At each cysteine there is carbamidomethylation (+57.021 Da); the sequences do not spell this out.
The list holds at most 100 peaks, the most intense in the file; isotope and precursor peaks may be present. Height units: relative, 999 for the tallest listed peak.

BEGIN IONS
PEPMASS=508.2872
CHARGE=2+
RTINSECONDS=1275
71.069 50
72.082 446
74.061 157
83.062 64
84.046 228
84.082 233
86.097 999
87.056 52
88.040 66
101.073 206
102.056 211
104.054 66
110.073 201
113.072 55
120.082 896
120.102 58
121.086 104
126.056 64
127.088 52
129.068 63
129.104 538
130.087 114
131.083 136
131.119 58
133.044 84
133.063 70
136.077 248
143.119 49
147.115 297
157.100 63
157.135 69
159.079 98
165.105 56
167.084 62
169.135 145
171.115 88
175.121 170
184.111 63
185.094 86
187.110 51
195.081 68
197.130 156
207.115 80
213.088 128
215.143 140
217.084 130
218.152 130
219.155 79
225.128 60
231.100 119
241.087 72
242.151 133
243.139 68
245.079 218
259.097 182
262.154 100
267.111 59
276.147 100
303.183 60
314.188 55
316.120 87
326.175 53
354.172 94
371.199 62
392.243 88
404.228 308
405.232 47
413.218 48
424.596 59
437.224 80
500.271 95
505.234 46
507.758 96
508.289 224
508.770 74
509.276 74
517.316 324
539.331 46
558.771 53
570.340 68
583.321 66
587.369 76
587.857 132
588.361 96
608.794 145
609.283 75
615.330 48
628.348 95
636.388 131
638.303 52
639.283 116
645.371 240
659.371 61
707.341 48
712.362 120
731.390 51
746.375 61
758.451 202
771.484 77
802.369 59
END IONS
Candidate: QIQETLQR (confidence 50%); or QIEQTLQR (confidence 15%); or something else (confidence 35%)
Two adjacent residues could be the other way round.
Neutral mass: 1014.560 Da
Peak assignments, assuming the first: 175.121 = y1 +R; 303.183 = y2 +Q; 517.316 = y4 +TL; 242.151 = b2 +QI; 628.348 = y5-H2O; 225.128 = b2-NH3; 101.073 = a1; 508.289 = precursor^2; 74.061 = Imm-T; 84.046 = Imm-E-H2O; 86.097 = Imm-L/I; 102.056 = Imm-E

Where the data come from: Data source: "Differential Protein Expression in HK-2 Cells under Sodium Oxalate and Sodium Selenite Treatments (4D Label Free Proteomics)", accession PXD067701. The sample analysed here came from Homo sapiens. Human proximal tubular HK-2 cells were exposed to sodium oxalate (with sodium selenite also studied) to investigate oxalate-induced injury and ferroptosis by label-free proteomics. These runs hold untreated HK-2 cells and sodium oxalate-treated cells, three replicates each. Recorded for this sample: strain: HK-2; material: cells; treatment: sodium oxalate. enzyme=trypsin. Mass spectrometer: Q Exactive. Fragmentation method: HCD.